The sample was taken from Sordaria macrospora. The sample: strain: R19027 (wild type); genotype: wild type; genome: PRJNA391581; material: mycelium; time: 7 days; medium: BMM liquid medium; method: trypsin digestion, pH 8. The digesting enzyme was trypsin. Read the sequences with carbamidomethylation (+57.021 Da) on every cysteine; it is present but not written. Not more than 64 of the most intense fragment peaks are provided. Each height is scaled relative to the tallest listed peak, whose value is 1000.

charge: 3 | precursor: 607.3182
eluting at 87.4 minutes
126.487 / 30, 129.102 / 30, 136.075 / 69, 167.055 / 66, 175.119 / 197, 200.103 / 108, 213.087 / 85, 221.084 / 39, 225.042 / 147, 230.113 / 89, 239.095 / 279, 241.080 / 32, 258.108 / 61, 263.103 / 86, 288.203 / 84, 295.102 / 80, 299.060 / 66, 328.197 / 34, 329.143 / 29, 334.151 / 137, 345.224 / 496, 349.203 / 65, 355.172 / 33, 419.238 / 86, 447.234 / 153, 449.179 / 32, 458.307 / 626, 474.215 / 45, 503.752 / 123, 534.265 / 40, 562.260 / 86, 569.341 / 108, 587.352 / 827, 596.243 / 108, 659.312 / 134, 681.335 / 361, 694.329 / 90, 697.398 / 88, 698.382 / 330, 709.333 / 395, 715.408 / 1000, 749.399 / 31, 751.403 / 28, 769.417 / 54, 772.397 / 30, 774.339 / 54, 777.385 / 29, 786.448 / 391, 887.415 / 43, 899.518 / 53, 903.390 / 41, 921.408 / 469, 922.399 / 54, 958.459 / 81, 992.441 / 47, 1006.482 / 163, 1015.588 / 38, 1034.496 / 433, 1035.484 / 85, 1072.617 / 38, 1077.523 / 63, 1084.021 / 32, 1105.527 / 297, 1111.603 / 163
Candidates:
1. FDVD(-h2o)HLPDLAQELGIR [fair]
Precursor neutral mass: 1818.933 Da
Ion assignments:
- y(1), 175.119
- internal AQ, 200.103
- internal PD, 213.087
- internal QE-28, 230.113
- internal QE, 258.108
- b(2), 263.103
- y(2), 288.203
- y(3)-17, 328.197
- internal AQE, 329.143
- internal VD(-h2o)H, 334.151
- y(3), 345.224
- y(6)-18^2, 349.203
- b(6)^2, 355.172
- internal VD(-h2o)HL, 447.234
- internal DVD(-h2o)H, 449.179
- y(4), 458.307
- y(5)-18, 569.341
- y(5), 587.352
- b(5), 596.243
- a(6), 681.335
- y(6)-18, 697.398
- y(6)-17, 698.382
- b(6), 709.333
- y(6), 715.408
- y(7)-17, 769.417
- y(7), 786.448
- y(8), 899.518
- b(8)-18, 903.390
- b(8), 921.408
- b(9), 1034.496
- b(10), 1105.527
- y(10), 1111.603